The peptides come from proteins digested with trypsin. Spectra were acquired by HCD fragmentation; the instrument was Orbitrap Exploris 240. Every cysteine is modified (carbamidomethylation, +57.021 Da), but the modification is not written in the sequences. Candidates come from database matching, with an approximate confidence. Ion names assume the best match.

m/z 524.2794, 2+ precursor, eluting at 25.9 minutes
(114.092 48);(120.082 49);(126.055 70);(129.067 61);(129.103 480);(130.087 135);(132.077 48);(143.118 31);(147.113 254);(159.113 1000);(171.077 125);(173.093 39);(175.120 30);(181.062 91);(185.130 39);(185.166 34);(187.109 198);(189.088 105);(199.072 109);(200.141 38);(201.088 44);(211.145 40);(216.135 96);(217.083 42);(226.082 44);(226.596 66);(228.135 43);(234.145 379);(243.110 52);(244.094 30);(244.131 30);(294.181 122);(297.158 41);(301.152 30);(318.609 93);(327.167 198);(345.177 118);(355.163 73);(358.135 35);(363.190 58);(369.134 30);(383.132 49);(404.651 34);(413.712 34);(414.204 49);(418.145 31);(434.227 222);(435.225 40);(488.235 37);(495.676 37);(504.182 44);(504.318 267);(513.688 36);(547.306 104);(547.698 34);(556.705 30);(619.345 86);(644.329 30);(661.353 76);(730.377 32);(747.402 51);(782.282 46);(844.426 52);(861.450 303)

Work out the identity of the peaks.
147.113 y1 +K; 294.181 y2 +F; 504.318 y4 +PI; 619.345 y5 +D; 747.402 y6 +Q; 861.450 y7 +N; 187.109 b2 +SV; 301.152 b3 +N; 129.103 y1-H2O; 130.087 y1-NH3; 730.377 y6-NH3; 844.426 y7-NH3; 159.113 a2; 211.145 int PI; 243.110 int NQ; 244.094 int QD; 358.135 int NQD; 120.082 immonium F

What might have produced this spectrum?
SVNQDPIFK
Probability correct: 0.99

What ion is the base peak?
m/z 159.113 represents a2, namely the first 2 residues (SV), charge 1+, minus CO.